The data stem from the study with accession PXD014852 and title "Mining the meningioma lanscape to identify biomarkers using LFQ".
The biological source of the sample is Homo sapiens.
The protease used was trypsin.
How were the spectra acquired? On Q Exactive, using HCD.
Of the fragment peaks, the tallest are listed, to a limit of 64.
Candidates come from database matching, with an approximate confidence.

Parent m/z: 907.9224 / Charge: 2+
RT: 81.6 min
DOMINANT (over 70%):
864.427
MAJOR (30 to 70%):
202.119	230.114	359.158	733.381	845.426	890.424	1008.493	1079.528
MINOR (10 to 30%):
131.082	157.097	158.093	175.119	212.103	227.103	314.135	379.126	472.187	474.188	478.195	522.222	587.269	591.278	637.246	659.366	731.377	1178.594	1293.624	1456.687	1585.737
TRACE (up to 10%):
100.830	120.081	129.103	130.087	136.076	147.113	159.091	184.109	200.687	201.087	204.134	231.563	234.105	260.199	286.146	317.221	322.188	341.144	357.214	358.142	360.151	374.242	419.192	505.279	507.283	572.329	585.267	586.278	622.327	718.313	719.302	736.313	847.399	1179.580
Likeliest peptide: (cam)-TAEYDVAYGESHLFR
Probability correct: 65%
Neutral mass: 1813.830 Da
What each peak is:
* 175.119 = y1
* 322.188 = y2
* 572.329 = y4
* 659.366 = y5
* 845.426 = y7
* 1008.493 = y8
* 1079.528 = y9
* 1178.594 = y10
* 1293.624 = y11
* 1456.687 = y12
* 1585.737 = y13
* 230.114 = b2
* 359.158 = b3
* 522.222 = b4
* 637.246 = b5
* 736.313 = b6
* 158.093 = y1-17
* 212.103 = b2-18
* 341.144 = b3-18
* 718.313 = b6-18
* 131.082 = a1
* 202.119 = a2
* 201.087 = AE internal
* 120.081 = imm(F)
* 136.076 = imm(Y)